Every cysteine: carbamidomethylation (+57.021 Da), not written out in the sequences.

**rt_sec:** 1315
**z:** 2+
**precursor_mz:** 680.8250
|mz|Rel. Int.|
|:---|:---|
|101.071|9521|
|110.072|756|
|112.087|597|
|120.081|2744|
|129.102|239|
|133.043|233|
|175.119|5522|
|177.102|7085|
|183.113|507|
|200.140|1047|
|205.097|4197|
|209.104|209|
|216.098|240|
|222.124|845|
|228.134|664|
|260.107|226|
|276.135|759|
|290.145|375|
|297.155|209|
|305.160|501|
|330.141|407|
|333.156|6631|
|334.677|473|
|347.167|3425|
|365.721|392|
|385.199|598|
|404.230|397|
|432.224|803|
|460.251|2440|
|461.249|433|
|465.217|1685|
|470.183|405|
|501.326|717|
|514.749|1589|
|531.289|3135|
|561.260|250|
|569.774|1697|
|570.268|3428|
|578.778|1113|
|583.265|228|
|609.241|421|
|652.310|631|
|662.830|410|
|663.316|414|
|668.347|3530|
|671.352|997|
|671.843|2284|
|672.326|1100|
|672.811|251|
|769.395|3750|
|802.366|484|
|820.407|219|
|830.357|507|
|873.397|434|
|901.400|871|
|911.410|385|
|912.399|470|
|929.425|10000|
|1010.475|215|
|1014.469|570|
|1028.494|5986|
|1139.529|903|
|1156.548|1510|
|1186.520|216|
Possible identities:
* GFQVCTHAIGDR (confident)
Mods: only the fixed ones
Molecular formula: C57H89N19O18S
Monoisotopic mass: 1359.6354 Da
Precursor error: +0.1 ppm
Share of listed intensity explained: 90%
Cleavages seen: 11 of 11
Organism: Myxococcus xanthus
Observed mass: 1359.635 Da
Order not fixed by the main ion series: none
Marked peaks: 175.119 (y1) | 290.145 (y2) | 347.167 (y3) | 460.251 (y4) | 531.289 (y5) | 668.347 (y6) | 334.677 (y6++) | 769.395 (y7) | 385.199 (y7++) | 929.425 (y8) | 465.217 (y8++) | 1028.494 (y9) | 514.749 (y9++) | 1156.548 (y10) | 578.778 (y10++) | 652.310 (y11++) | 205.097 (b2) | 333.156 (b3) | 432.224 (b4) | 830.357 (b7) | 901.400 (b8) | 1014.469 (b9) | 1186.520 (b11) | 330.141 (y3-NH3) | 911.410 (y8-H2O) | 912.399 (y8-NH3) | 1010.475 (y9-H2O) | 1139.529 (y10-NH3) | 569.774 (y10-H2O++) | 570.268 (y10-NH3++) | 177.102 (a2) | 305.160 (a3) | 404.230 (a4) | 802.366 (a7) | 873.397 (a8) | 200.140 (int QV-CO) | 209.104 (int HA) | 228.134 (int QV) | 260.107 (int VC) | 276.135 (int FQ) | 470.183 (int CTHA) | 101.071 (imm. Q) | 110.072 (imm. H) | 112.087 (imm. R-NH3) | 120.081 (imm. F) | 133.043 (imm. C(cam))

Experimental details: The material is from Myxococcus xanthus DK 1622. The sample: strain: DK1622 derivative. The peptides result from digestion with trypsin. The peptides were measured on Q Exactive.